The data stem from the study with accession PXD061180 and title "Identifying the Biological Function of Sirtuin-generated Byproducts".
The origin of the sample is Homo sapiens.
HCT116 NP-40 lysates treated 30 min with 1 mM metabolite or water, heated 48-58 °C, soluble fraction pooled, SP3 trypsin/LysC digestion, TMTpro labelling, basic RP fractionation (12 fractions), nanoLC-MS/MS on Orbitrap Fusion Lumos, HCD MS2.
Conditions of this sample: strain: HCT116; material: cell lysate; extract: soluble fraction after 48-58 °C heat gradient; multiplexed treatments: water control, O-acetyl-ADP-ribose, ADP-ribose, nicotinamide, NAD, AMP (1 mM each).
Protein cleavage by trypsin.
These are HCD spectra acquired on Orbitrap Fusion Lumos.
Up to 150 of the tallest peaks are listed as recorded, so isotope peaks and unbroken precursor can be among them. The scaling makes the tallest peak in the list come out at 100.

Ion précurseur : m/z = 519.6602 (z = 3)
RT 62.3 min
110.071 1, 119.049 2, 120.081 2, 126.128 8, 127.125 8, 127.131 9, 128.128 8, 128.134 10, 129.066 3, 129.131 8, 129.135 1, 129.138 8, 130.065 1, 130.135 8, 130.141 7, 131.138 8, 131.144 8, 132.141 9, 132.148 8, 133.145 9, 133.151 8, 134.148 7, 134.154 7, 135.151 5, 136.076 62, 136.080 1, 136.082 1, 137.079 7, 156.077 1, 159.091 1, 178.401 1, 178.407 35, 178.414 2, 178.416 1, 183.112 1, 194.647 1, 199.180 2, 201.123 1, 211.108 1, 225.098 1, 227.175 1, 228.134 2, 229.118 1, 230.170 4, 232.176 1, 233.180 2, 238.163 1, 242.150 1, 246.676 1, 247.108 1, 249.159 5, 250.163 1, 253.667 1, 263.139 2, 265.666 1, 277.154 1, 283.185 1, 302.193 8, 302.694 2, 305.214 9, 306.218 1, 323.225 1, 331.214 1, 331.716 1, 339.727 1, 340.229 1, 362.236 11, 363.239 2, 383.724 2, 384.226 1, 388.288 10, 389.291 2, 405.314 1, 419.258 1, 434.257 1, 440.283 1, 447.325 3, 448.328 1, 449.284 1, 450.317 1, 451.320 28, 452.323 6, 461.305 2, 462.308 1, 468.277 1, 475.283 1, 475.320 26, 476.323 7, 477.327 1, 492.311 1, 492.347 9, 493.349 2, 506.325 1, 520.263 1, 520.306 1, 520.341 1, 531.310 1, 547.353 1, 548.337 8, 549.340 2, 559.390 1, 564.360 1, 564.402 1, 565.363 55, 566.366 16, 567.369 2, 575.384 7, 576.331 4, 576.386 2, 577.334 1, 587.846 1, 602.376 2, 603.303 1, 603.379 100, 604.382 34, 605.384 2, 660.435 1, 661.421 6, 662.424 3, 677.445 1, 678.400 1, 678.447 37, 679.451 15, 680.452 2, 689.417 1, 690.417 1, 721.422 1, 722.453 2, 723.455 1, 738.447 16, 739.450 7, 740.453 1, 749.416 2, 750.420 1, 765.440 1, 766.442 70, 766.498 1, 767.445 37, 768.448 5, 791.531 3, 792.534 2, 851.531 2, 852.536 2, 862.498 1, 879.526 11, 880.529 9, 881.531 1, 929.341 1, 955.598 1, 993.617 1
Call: (tmtpro)-GLQYILNK(tmtpro) [0.99]
PTMs: a TMTpro tag on the N-terminus and a TMTpro tag on K8
Molecular formula: C60[13C]14H123N13[15N]4O18
Calculated monoisotopic mass: 1555.9583 Da
Mass error: +0.3 ppm
Source protein: Nicotinamide phosphoribosyltransferase (NAMPT, P43490)
Measured neutral mass: 1555.959 Da
Order not shown by the fragments: none
Marked peaks: tag reporter 126.128 | tag reporter 127.125 | tag reporter 127.131 | tag reporter 128.128 | tag reporter 128.134 | tag reporter 129.131 | tag reporter 129.135 | tag reporter 129.138 | tag reporter 130.135 | tag reporter 130.141 | tag reporter 131.138 | tag reporter 131.144 | tag reporter 132.141 | tag reporter 132.148 | tag reporter 133.145 | tag reporter 133.151 | tag reporter 134.148 | tag reporter 134.154 | tag reporter 135.151 | Imm-Y 136.076 | Imm-Y 13C 137.079 | int. IL-CO 199.180 | int. IL 227.175 | int. LN 228.134 | int. LQ 242.150 | int. YI-CO 249.159 | int. YI-CO 13C 250.163 | int. YI 277.154 | y_2++ 283.185 | intact tag 305.214 | intact tag 13C 306.218 | y_3-NH3++ 331.214 | y_3++ 339.727 | b_1 362.236 | b_1 13C 363.239 | a_2 447.325 | a_2 13C 448.328 | y_1 451.320 | y_1 13C 452.323 | b_2 475.320 | b_2 13C 476.323 | b_2 13C2 477.327 | y_2-H2O 547.353 | y_2-NH3 548.337 | y_2-NH3 13C 549.340 | y_2 565.363 | y_2 13C 566.366 | y_2 13C2 567.369 | a_3 575.384 | a_3 13C 576.386 | b_3 603.379 | b_3 13C 604.382 | b_3 13C2 605.384 | y_3-H2O 660.435 | y_3-NH3 661.421 | y_3-NH3 13C 662.424 | y_3 678.447 | y_3 13C 679.451 | y_3 13C2 680.452 | a_4 738.447 | a_4 13C 739.450 | a_4 13C2 740.453 | b_4-NH3 749.416 | b_4-NH3 13C 750.420 | b_4 766.442 | b_4 13C 767.445 | b_4 13C2 768.448 | y_4 791.531 | y_4 13C 792.534 | a_5 851.531 | a_5 13C 852.536 | b_5-NH3 862.498 | b_5 879.526 | b_5 13C 880.529 | b_5 13C2 881.531